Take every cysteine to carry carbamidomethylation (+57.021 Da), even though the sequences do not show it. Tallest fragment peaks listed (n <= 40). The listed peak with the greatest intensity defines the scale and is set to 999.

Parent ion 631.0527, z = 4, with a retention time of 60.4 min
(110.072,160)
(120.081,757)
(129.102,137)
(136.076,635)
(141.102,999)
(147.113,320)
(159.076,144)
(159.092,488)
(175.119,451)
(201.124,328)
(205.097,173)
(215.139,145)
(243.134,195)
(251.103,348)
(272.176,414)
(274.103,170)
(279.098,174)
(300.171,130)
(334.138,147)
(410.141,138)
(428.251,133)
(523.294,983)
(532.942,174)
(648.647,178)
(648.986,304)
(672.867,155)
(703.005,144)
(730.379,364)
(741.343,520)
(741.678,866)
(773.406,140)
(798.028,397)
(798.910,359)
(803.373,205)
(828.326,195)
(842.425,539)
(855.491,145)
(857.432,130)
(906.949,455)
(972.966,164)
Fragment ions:
y1 +R: 175.119
y8++: 523.294
y11++ +IAD: 672.867
y12++ +D: 730.379
y13++ +H: 798.910
y13+++: 532.942
y14++ +S: 842.425
y15++ +E: 906.949
y16+++ +M: 648.647
y17+++ +Y: 703.005
y18+++ +D: 741.343
y19+++ +W: 803.373
b2 +IW: 300.171
a2: 272.176
DY-CO internal: 251.103
DY internal: 279.098
ADF internal: 334.138
DYM internal: 410.141
imm(H): 110.072
imm(F): 120.081
imm(Y): 136.076
imm(W): 159.092
y16+++ isotope: 648.986
y18+++ isotope: 741.678
What it could be:
* IWDYMESHDIADFPRPVHHR (99%)
PTMs: none; Theoretical neutral mass: 2520.1757 Da; Precursor error: +2.4 ppm; Explained intensity: 70%; Cleavages seen: 11 of 19; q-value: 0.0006; Taxon: Mus musculus; Measured neutral mass: 2520.182 Da; Order taken from the database: I10-D12, F13-H19

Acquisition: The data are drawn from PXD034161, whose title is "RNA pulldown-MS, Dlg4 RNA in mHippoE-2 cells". Taxonomy: Mus musculus. The sample: strain: mHippoE-2; material: hippocampal cell line lysate; extract: RNA pulldown, streptavidin-agarose, biotin elution. Digested with trypsin. Source instrument: Q Exactive HF.